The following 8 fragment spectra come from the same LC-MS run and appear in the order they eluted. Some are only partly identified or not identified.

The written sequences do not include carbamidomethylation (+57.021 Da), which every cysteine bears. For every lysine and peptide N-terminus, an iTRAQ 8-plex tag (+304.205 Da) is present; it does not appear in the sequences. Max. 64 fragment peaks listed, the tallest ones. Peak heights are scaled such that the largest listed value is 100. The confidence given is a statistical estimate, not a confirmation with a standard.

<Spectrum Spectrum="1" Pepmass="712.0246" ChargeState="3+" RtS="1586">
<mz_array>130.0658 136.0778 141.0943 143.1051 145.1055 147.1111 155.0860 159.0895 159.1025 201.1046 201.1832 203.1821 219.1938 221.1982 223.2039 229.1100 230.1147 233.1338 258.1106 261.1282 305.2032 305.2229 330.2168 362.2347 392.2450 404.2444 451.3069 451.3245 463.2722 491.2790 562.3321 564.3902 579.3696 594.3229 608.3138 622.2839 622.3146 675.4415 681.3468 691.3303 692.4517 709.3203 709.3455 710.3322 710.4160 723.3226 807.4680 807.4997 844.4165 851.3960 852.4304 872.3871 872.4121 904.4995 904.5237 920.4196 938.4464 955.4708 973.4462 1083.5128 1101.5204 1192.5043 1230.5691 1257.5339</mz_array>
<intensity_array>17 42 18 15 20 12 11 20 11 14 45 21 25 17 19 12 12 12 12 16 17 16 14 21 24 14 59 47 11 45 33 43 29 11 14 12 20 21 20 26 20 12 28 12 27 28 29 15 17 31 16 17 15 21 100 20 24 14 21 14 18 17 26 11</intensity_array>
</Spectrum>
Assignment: GEMSYTQEPPMQK
Conf.: very strong
Lower-ranked matches: none close
Precursor error: -8.2 ppm | From protein: Oxysterol-binding protein (OSBPL3, A0ABI7YK70) | Protein positions: 43-55 | Precursor neutral mass: 2133.052 Da
Fragment assignments:
136.08 Imm-Y
362.23 b1+
404.24 y4++
451.32 y1+
491.28 b2+
579.37 y2+
594.32 a3+
622.31 b3+
691.33 b4-H2O+
709.35 b4+
710.42 y3+
807.47 y4+
844.42 a5+
872.41 b5+
904.52 y5+
973.45 b6+
1083.51 b7-H2O+
1101.52 b7+
1230.57 b8+

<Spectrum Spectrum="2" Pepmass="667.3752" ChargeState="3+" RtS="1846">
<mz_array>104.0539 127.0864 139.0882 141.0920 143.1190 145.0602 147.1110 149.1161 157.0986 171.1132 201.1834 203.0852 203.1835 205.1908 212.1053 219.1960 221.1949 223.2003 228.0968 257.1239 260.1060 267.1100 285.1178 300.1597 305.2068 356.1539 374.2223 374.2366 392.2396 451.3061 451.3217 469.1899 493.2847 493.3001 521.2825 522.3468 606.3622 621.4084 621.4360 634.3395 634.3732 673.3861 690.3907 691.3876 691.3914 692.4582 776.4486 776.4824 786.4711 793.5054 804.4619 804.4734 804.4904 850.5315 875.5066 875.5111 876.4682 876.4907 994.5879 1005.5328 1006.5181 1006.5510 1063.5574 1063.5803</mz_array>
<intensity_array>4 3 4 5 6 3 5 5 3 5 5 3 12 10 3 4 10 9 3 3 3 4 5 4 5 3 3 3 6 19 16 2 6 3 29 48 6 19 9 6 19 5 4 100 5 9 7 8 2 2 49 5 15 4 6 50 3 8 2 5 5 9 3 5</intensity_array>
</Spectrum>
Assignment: SEIGIAMGSGTAVAK
Conf.: very strong
Lower-ranked matches: none close
Precursor error: -9.8 ppm | From protein: Sarcoplasmic/endoplasmic reticulum calcium ATPase 2 (ATP2A2, Q00779) | Protein positions: 713-727 | Precursor neutral mass: 1999.104 Da
Fragment assignments:
104.05 Imm-M
260.11 internal-AMG
392.24 b1+
451.32 y1+
493.28 a2+
521.28 b2+
522.35 y2+
621.44 y3+
634.37 b3+
673.39 b4-H2O+
691.39 b4+
692.46 y4+
776.48 y5-NH3+
786.47 b5-H2O+
793.51 y5+
804.47 b5+
850.53 y6+
875.51 b6+
994.59 y8+
1006.55 b7+
1063.58 b8+

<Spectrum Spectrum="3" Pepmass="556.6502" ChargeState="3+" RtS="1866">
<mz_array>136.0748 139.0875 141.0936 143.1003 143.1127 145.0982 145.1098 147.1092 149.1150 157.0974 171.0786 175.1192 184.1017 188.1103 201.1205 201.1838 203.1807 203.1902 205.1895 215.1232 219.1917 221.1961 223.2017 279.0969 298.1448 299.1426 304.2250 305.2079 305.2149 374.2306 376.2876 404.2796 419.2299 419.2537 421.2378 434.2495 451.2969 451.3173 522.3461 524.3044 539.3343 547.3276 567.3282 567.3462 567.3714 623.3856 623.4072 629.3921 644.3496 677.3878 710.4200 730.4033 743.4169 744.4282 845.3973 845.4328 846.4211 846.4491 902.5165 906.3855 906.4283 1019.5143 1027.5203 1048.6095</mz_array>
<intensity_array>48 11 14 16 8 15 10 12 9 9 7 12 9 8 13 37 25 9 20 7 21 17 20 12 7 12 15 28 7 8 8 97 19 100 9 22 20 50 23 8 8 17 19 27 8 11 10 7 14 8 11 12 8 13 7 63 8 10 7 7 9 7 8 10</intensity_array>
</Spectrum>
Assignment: VYYDISTAK
Conf.: very strong
Lower-ranked matches: none close
Precursor error: -6.2 ppm | From protein: Rho-associated protein kinase 2 (ROCK2, A0ABI7XUY4) | Protein positions: 1376-1384 | Precursor neutral mass: 1666.929 Da
Fragment assignments:
136.07 Imm-Y
376.29 a1+
404.28 b1+
451.32 y1+
522.35 y2+
567.35 b2+
623.41 y3+
730.40 b3+
845.43 b4+
1027.52 b6-H2O+

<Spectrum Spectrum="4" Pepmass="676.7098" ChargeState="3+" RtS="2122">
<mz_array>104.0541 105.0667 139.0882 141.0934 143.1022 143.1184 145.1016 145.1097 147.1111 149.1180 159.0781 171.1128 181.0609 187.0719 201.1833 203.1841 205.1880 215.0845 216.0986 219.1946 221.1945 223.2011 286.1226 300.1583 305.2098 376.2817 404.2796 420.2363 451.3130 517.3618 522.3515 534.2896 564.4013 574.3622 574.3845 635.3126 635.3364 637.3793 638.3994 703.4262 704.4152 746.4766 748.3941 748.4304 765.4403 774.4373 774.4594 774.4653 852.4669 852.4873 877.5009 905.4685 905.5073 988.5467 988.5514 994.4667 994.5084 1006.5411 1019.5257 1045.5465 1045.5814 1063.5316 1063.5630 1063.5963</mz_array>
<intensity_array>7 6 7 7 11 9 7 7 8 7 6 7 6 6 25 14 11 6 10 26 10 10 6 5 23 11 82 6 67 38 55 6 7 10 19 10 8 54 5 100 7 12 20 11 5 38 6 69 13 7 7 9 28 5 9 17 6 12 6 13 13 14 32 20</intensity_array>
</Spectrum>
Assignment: DNTIMDLQTQLK
Conf.: moderate
Lower-ranked matches: none close
Precursor neutral mass: 2027.108 Da
Fragment assignments:
104.05 Imm-M
305.21 tag ion
420.24 b1+
451.31 y1+
534.29 b2+
564.40 y2+
635.34 b3+
994.47 b6+

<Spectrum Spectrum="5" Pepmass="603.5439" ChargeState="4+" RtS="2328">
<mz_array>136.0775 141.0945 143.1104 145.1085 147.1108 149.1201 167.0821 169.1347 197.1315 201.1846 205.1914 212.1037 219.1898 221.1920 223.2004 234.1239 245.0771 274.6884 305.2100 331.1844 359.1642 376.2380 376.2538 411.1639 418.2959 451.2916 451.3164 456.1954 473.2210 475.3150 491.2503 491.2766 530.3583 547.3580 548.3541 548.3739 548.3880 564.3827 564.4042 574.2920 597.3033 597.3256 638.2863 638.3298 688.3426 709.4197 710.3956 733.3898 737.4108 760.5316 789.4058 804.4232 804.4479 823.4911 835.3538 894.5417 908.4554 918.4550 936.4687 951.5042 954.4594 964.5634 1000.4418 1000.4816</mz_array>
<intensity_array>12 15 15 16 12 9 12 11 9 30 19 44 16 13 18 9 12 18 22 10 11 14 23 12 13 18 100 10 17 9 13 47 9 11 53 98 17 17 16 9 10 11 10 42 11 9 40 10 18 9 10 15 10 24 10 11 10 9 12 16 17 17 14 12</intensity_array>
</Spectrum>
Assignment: ADM(+15.99)NTFPNFNFEDPK
Conf.: strong
Lower-ranked matches: none close
Precursor error: -10.8 ppm | From protein: ATP synthase peripheral stalk subunit F6, mitochondrial (ATP5PF, A0ABI7YEX0) | Protein positions: 98-112 | Precursor neutral mass: 2410.146 Da
Fragment assignments:
274.69 y2++
376.25 b1+
451.32 y1+
491.28 b2+
530.36 y2-H2O+
548.37 y2+
789.41 b5-CH4SO+
936.47 b6-CH4SO+
1000.48 b6+

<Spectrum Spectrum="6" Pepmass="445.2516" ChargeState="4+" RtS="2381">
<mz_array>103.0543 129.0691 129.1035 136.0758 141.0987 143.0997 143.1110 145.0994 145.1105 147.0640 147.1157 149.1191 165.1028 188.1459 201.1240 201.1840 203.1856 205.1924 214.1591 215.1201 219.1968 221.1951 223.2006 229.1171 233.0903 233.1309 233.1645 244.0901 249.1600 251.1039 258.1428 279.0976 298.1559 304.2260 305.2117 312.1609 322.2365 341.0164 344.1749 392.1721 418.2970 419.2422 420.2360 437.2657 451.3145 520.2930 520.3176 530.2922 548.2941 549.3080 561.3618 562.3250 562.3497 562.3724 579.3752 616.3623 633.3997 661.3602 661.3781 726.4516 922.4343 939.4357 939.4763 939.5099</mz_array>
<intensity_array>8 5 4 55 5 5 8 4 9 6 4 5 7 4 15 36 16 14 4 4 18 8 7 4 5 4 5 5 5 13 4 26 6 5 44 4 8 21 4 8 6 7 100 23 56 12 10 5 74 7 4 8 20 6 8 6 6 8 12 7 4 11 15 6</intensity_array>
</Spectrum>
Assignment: DQIYDIFQK
Conf.: very strong
Lower-ranked matches: none close
Precursor error: -5.5 ppm | From protein: RNA helicase (EIF4A1, A0ABI7YAL9) | Protein positions: 195-203 | Precursor neutral mass: 1776.977 Da
Fragment assignments:
136.08 Imm-Y
201.12 internal-DI-CO
229.12 internal-DI
279.10 internal-YD
305.21 tag ion
420.24 b1+
451.31 y1+
520.29 a2+
530.29 b2-H2O+
548.29 b2+
561.36 y2-H2O+
562.35 y2-NH3+
579.38 y2+
661.38 b3+
726.45 y3+
922.43 b5-NH3+
939.48 b5+

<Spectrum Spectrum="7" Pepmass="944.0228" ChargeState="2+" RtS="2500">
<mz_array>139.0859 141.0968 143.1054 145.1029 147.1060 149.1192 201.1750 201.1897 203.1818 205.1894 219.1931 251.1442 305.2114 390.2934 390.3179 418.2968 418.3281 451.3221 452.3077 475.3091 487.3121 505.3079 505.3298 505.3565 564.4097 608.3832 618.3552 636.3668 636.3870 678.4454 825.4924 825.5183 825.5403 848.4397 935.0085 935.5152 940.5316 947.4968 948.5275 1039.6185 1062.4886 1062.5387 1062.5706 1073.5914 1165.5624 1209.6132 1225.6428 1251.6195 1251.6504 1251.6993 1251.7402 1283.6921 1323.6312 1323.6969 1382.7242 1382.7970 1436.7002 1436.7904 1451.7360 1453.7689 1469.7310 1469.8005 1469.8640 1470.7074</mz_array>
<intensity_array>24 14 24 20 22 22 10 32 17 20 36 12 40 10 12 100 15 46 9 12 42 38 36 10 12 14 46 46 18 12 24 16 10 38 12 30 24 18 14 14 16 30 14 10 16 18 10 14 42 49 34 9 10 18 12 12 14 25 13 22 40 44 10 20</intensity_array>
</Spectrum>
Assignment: ISMPDVDFNLK
Conf.: very strong
Lower-ranked matches: none close
Precursor error: -6.5 ppm | From protein: AHNAK nucleoprotein (AHNAK, A0ABI8ARF9) | Protein positions: 2099-2109 | Precursor neutral mass: 1886.031 Da
Fragment assignments:
305.21 tag ion
418.30 b1+
451.32 y1+
487.31 b2-H2O+
505.33 b2+
564.41 y2+
608.38 a3+
618.36 b3-H2O+
636.37 b3+
678.45 y3+
825.52 y4+
848.44 b5+
935.01 precursor-H2O++
935.52 precursor-NH3++
940.53 y5+
1039.62 y6+
1062.54 b7+
1209.61 b8+
1251.70 y8+
1323.63 b9+
1382.72 y9+
1451.74 y10-H2O+

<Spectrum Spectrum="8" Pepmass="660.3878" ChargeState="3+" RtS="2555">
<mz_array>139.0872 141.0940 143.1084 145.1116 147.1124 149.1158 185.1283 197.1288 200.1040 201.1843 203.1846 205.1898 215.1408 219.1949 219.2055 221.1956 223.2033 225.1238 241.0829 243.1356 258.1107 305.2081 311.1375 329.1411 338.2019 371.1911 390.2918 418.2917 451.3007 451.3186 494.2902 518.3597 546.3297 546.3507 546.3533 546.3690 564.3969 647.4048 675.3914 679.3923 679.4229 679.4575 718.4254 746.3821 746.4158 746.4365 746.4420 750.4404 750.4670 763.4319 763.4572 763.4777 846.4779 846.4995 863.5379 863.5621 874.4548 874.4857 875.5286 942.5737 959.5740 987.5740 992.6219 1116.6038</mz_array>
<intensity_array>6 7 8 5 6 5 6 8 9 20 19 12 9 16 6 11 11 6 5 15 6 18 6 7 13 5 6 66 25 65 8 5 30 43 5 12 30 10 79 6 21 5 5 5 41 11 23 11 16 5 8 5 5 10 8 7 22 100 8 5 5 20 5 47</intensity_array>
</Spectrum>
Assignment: LQEAQLELADIK
Conf.: very strong
Lower-ranked matches: none close
Precursor error: -7.3 ppm | From protein: cGMP-dependent protein kinase interacting domain-containing protein (PPP1R12B, A0ABI7Z753) | Protein positions: 1058-1069 | Precursor neutral mass: 1978.142 Da
Fragment assignments:
185.13 internal-LA
305.21 tag ion
329.14 internal-QEA
371.19 internal-QLE
390.29 a1+
418.29 b1+
451.32 y1+
518.36 a2+
546.35 b2+
564.40 y2+
647.40 a3+
675.39 b3+
679.42 y3+
746.44 b4+
750.47 y4+
863.56 y5+
874.49 b5+
959.57 a6+
987.57 b6+
1116.60 b7+

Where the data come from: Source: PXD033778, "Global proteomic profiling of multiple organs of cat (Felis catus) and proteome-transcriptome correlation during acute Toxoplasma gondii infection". Taxon: Felis catus. Sample conditions: time: 7 days post-infection. Enzymatic digestion was performed using trypsin. MS instrument: TripleTOF 5600.